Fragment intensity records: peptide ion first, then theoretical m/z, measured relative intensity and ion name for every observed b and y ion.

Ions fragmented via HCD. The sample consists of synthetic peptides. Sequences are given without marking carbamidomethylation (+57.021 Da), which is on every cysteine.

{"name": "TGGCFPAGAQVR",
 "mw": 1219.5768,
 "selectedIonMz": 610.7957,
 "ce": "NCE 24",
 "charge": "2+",
 "ms2": [[159.076,20,"b2+"],[175.119,37,"y1+"],[216.098,19,"b3+"],[274.187,19,"y2+"],[349.701,30,"y7++"],[376.129,158,"b4+"],[402.246,34,"y3+"],[423.235,38,"y8++"],[473.283,18,"y4+"],[503.250,37,"y9++"],[523.197,224,"b5+"],[530.305,76,"y5+"],[531.761,32,"y10++"],[560.272,21,"y11++"],[601.342,77,"y6+"],[620.250,20,"b6+"],[691.287,25,"b7+"],[698.394,999,"y7+"],[748.308,7,"b8+"],[819.345,13,"b9+"],[845.463,218,"y8+"],[947.404,9,"b10+"],[1005.493,19,"y9+"],[1046.472,13,"b11+"],[1062.515,14,"y10+"],[1119.536,3,"y11+"]]}

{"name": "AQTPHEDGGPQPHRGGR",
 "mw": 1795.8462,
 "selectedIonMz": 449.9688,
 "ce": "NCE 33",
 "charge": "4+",
 "ms2": [[175.119,27,"y1+"],[200.103,159,"b2+"],[227.130,5,"y6+++"],[289.162,53,"y3+"],[301.151,6,"b3+"],[302.167,30,"y8+++"],[340.191,187,"y6++"],[404.220,35,"y7++"],[445.263,6,"y4+"],[447.191,53,"b9++"],[452.747,113,"y8++"],[467.224,999,"y13+++"],[481.257,55,"y9++"],[499.575,314,"y14+++"],[509.768,834,"y10++"],[533.257,34,"y15+++"],[567.282,523,"y11++"],[582.322,6,"y5+"],[631.803,823,"y12++"],[679.375,38,"y6+"],[700.332,297,"y13++"],[748.859,109,"y14++"],[1018.529,10,"y10+"]]}

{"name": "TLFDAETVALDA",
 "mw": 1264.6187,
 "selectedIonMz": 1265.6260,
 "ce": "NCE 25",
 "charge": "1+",
 "ms2": [[677.314,453,"b6+"],[778.362,761,"b7+"],[877.430,539,"b8+"],[948.467,999,"b9+"],[1061.551,419,"b10+"],[1176.578,287,"b11+"]]}

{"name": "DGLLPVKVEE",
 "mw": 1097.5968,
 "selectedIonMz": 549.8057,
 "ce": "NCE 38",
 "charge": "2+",
 "ms2": [[148.060,177,"y1+"],[173.056,172,"b2+"],[277.103,46,"y2+"],[286.140,999,"b3+"],[350.697,215,"y6++"],[376.171,41,"y3+"],[399.224,55,"b4+"],[496.277,13,"b5+"],[504.266,477,"y4+"],[595.345,12,"b6+"],[603.335,93,"y5+"],[700.388,571,"y6+"],[723.440,4,"b7+"],[813.472,69,"y7+"],[822.508,17,"b8+"],[951.551,7,"b9+"]]}

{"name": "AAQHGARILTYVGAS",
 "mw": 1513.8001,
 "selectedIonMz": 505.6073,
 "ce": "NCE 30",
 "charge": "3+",
 "ms2": [[106.050,481,"y1+"],[136.074,233,"immonium Y"],[143.081,32,"b2+"],[177.087,121,"y2+"],[234.108,29,"y3+"],[271.140,31,"b3+"],[333.177,13,"y4+"],[346.683,39,"b7++"],[403.225,83,"b8++"],[408.199,65,"b4+"],[459.767,153,"b9++"],[465.220,21,"b5+"],[510.291,830,"b10++"],[591.823,750,"b11++"],[641.357,293,"b12++"],[669.867,999,"b13++"],[692.359,28,"b7+"],[705.386,92,"b14++"],[805.443,21,"b8+"],[918.527,40,"b9+"],[1019.574,86,"b10+"],[1182.638,90,"b11+"],[1338.728,15,"b13+"]]}

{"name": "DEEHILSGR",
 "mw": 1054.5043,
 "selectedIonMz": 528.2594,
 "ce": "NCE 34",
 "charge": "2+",
 "ms2": [[175.119,144,"y1+"],[232.140,81,"y2+"],[245.077,271,"b2+"],[319.172,361,"y3+"],[341.703,751,"y6++"],[374.119,34,"b3+"],[406.225,222,"y7++"],[432.257,999,"y4+"],[470.746,121,"y8++"],[511.178,446,"b4+"],[545.341,784,"y5+"],[624.262,129,"b5+"],[682.399,290,"y6+"],[737.346,33,"b6+"],[811.442,107,"y7+"],[824.378,8,"b7+"],[940.485,4,"y8+"]]}

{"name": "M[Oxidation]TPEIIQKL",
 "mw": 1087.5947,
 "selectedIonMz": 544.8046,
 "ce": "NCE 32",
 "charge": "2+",
 "ms2": [[132.102,79,"y1+"],[249.090,551,"b2+"],[260.197,423,"y2+"],[388.255,188,"y3+"],[420.763,367,"y7++"],[475.186,55,"b4+"],[479.257,26,"b8++"],[501.340,252,"y4+"],[588.270,54,"b5+"],[614.424,185,"y5+"],[743.466,135,"y6+"],[840.519,999,"y7+"],[941.567,43,"y8+"]]}

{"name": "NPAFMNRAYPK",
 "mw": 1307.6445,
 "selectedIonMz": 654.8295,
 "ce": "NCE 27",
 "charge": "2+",
 "ms2": [[147.113,53,"y1+"],[212.103,288,"b2+"],[244.166,999,"y2+"],[283.140,204,"b3+"],[407.229,75,"y3+"],[416.200,24,"b7++"],[430.208,79,"b4+"],[440.229,9,"y7++"],[451.719,88,"b8++"],[478.266,23,"y4+"],[513.763,31,"y8++"],[533.250,86,"b9++"],[549.282,137,"y9++"],[561.249,16,"b5+"],[581.777,27,"b10++"],[597.808,599,"y10++"],[634.367,23,"y5+"],[675.292,6,"b6+"],[748.410,100,"y6+"],[831.393,31,"b7+"],[879.451,241,"y7+"],[902.430,101,"b8+"],[1026.519,376,"y8+"],[1065.493,738,"b9+"],[1097.556,147,"y9+"],[1162.546,5,"b10+"],[1194.609,7,"y10+"]]}

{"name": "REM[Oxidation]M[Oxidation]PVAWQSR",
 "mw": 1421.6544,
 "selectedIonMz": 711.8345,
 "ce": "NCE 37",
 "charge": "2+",
 "ms2": [[175.119,939,"y1+"],[262.151,150,"y2+"],[286.151,225,"b2+"],[324.167,56,"y5++"],[390.210,131,"y3+"],[422.227,54,"y7++"],[576.289,121,"y4+"],[580.222,84,"b4+"],[647.326,217,"y5+"],[746.394,59,"y6+"],[843.447,999,"y7+"],[847.380,92,"b7+"]]}

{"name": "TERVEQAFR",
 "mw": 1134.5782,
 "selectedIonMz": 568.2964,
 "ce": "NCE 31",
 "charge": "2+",
 "ms2": [[175.119,739,"y1+"],[231.098,239,"b2+"],[322.187,109,"y2+"],[372.188,91,"b6++"],[387.199,257,"b3+"],[393.224,130,"y3+"],[407.706,62,"b7++"],[453.251,999,"y7++"],[481.241,10,"b8++"],[486.267,56,"b4+"],[517.773,121,"y8++"],[521.283,469,"y4+"],[615.310,371,"b5+"],[650.326,421,"y5+"],[743.368,217,"b6+"],[749.394,602,"y6+"],[814.405,499,"b7+"],[961.474,439,"b8+"]]}

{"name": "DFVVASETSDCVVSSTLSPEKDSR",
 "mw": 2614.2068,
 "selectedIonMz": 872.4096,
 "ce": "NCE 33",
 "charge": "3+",
 "ms2": [[175.119,110,"y1+"],[262.151,331,"y2+"],[263.103,999,"b2+"],[362.171,701,"b3+"],[377.178,97,"y3+"],[461.239,144,"b4+"],[505.273,105,"y4+"],[731.368,306,"y6+"],[782.885,120,"y14++"],[818.400,290,"y7+"],[840.399,124,"y15++"],[931.484,120,"y8+"],[934.439,196,"y17++"],[1042.476,233,"y19++"],[1077.995,283,"y20++"],[1119.564,155,"y10+"],[1127.529,220,"y21++"],[1206.596,419,"y11+"],[1305.664,351,"y12+"]]}